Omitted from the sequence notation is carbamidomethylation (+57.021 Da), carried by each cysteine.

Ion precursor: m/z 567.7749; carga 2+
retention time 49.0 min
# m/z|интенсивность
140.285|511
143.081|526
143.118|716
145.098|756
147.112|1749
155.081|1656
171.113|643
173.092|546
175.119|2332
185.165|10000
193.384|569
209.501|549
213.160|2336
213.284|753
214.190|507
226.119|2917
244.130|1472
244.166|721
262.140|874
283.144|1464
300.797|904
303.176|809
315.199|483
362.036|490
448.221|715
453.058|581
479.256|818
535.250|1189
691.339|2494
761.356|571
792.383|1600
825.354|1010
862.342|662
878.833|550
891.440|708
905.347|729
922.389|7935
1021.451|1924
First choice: IVGSQDSWDK
ID confidence: very high, 99%
PTMs: none
Elemental formula: C49H75N13O18
Bonds covered: 6 of 9
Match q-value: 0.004
Protein: Estradiol 17-beta-dehydrogenase 2 (Hsd17b2, Q62730)
Measured neutral mass: 1133.535 Da
Cleavage: one end was not made by the enzyme
Order not shown by the fragments: G3-D6
Labelled peaks:
mz,ion
147.112,y1
185.165,a2
213.160,b2
244.130,y2-H2O
262.140,y2
448.221,y3
535.250,y4
922.389,y8
1021.451,y9

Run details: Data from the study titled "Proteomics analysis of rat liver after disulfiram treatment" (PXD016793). Source organism: Rattus norvegicus. Conditions of this sample: strain: Sprague-Dawley; material: liver; treatment: disulfiram; dose: 100 mg/kg body weight; medium: standard diet; time: 12 weeks. Protease: trypsin. MS instrument: Q Exactive | fragmentation: HCD.